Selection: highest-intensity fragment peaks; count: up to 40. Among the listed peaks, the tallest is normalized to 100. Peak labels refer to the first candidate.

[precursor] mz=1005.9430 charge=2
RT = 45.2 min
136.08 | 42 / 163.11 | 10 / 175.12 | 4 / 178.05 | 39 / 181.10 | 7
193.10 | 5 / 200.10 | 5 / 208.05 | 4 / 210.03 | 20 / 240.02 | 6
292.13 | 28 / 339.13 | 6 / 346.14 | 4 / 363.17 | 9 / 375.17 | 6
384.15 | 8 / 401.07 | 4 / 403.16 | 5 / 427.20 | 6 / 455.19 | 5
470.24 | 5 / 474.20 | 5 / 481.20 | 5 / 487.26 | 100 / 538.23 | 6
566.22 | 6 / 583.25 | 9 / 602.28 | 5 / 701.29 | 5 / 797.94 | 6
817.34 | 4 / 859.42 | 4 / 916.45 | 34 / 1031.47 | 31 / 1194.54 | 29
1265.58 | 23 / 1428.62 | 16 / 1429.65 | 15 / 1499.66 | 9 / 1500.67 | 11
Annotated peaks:
- y1, 175.12
- y4, 487.26
- y5, 602.28
- y8, 859.42
- y9, 916.45
- y10, 1031.47
- y11, 1194.54
- y12, 1265.58
- y13, 1428.62
- y14, 1499.66
- b3, 384.15
- b5, 583.25
- b7, 817.34
- y4-NH3, 470.24
- b5-NH3, 566.22
- a2, 193.10
- int(QA), 200.10
- int(YQ), 292.13
- int(YQA), 363.17
- int(YYQ), 455.19
- Imm-Y, 136.08
- y14 isotope, 1500.67
Proposed peptide: GYYQAYAYN(+0.98)GGSLDPNTR
Probability: 0.99
Mods: deamidation on N9 | Calculated monoisotopic mass: 2009.8755 Da | Bonds covered: 11 of 17

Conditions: Cleavage enzyme: trypsin. The fragmentation method was HCD, and the measurements were made on Q Exactive.